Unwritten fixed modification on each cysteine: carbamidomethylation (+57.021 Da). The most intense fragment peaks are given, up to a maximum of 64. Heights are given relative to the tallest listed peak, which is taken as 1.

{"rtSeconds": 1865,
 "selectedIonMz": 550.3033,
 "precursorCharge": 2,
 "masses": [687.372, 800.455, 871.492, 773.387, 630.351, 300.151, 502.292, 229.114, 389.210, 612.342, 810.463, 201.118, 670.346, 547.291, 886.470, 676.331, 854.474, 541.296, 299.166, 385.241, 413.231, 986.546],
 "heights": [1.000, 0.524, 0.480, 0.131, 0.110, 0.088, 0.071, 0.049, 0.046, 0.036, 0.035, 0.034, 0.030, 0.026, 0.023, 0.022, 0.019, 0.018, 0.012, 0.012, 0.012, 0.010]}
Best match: DLAIGQIVDR
Match probability: 99%
Other contenders: n/a
Mods: none; Formula: C47H82N14O16; Theoretical neutral mass: 1098.6033 Da; Error: -10.2 ppm; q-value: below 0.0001; Protein: Pru domain-containing protein (PDIGIT_LOCUS1942, A0A9W4U5U0); Species: Periconia digitata; Residues the ladder does not order: D1-L2, D9-R10
Fragment assignments: {"389.21": "y3", "502.29": "y4", "630.35": "y5", "687.37": "y6", "800.46": "y7", "871.49": "y8", "229.11": "b2", "300.15": "b3", "413.23": "b4", "810.46": "b8", "612.34": "y5-H2O", "670.35": "y6-NH3", "854.47": "y8-NH3", "201.12": "a2", "385.24": "a4", "541.30": "precursor-H2O(2+)", "299.17": "internal IGQ"}
Further peaks fit a co-eluting peptide: VDLPEVWSR (2+, m/z 550.78): y4 547.29, y5 676.33, y6 773.39, y7 886.47

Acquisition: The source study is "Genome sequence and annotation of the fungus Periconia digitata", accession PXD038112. Sampled organism(s): Periconia digitata. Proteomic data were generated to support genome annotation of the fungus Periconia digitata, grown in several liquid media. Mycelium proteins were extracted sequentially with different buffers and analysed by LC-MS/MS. Conditions of this sample: strain: Y3 (CNCM I-4278); material: mycelium. Enzyme used for proteolysis: trypsin. Measurements were performed with timsTOF Pro as the instrument.